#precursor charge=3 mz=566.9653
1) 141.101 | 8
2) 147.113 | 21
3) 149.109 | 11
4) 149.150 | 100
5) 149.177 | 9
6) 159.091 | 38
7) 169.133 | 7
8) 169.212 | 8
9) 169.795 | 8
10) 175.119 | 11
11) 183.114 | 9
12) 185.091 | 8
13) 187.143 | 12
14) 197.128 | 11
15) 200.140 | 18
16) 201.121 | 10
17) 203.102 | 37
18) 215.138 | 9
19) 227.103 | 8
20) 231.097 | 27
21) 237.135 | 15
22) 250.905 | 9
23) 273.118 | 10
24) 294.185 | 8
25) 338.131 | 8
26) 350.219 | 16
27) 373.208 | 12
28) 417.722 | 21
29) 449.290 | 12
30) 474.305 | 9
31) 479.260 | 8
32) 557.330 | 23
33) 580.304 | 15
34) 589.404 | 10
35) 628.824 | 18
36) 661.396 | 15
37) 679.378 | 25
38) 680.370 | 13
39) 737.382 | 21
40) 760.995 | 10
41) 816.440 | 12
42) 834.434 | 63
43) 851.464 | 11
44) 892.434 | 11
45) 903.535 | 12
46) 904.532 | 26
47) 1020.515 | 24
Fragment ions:
  147.113 y1
  159.091 imm. W
  203.102 a2
  231.097 b2
  237.135 int(VH)
  350.219 int(IVH)
  417.722 y8^2
  449.290 int(IVHV)
  479.260 int(EIVH)
  580.304 b5
  628.824 y11^2
  679.378 b6
  737.382 y7
  834.434 y8
  1020.515 y9
Best match: TEIVHVWPGTDGFLK
Posterior probability: 99%
Could also be: none
PTMs: none; Matched intensity: 45%; Bond coverage: 7 of 14; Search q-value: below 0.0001; From protein: Zinc finger FYVE domain-containing protein 1 (ZFYVE1, Q9HBF4); Residues: 537-551

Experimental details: Taxonomy: Homo sapiens. RPE pellets freeze/thawed, differential centrifugation to organelle-enriched fraction; surfactant cocktail extraction, precipitation, on-pellet tryptic digestion; nano-LC (65 cm C18, 180 min) Orbitrap Fusion Lumos DDA, HCD, 240k MS1 (IonStar label-free). Sample conditions: material: retinal pigment epithelium, organelle-enriched fraction; clinical group: early AMD (Minnesota Grading System stage 2). Protease: trypsin. Spectrometer: Orbitrap Fusion Lumos.